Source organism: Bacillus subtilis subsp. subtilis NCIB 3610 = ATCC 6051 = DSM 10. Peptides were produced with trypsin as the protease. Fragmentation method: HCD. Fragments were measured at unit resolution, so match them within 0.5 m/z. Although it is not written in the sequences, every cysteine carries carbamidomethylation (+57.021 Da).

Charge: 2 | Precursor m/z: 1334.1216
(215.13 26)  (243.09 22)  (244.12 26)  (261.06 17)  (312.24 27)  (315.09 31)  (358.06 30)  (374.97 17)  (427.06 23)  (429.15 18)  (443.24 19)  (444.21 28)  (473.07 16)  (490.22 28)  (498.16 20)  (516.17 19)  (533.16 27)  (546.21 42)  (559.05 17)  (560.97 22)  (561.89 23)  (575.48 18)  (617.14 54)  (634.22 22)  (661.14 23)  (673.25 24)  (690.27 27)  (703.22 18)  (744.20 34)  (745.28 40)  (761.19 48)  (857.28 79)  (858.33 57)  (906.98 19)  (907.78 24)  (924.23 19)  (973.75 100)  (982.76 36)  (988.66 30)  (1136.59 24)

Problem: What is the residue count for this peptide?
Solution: The peptide is 23 residues long.

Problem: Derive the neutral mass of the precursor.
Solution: The value is 2666.229 Da, the product of (m/z − 1.00728) and 2.

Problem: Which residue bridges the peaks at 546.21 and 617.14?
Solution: The peaks are 70.93 apart, matching alanine (A) with residue mass 71.04.

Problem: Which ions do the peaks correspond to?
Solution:
m/z 546.21: y5+
m/z 617.14: y6+ +A
m/z 745.28: y7+ +Q
m/z 973.75: y9+ +DI
m/z 1136.59: y10+ +Y
m/z 490.22: b4+
m/z 560.97: b5+ +A
m/z 690.27: b6+ +E
m/z 761.19: b7+ +A
m/z 924.23: b8+ +Y
m/z 243.09: y2-NH3+
m/z 473.07: b4-NH3+
m/z 673.25: b6-NH3+
m/z 744.20: b7-NH3+
m/z 533.16: a5+

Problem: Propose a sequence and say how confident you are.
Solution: {"DMNEAEAYSYFPLYDIQAQSALK": 0.99}

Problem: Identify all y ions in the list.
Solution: y5, y6, y7, y9 and y10.

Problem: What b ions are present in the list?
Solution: b4, b5, b6, b7 and b8.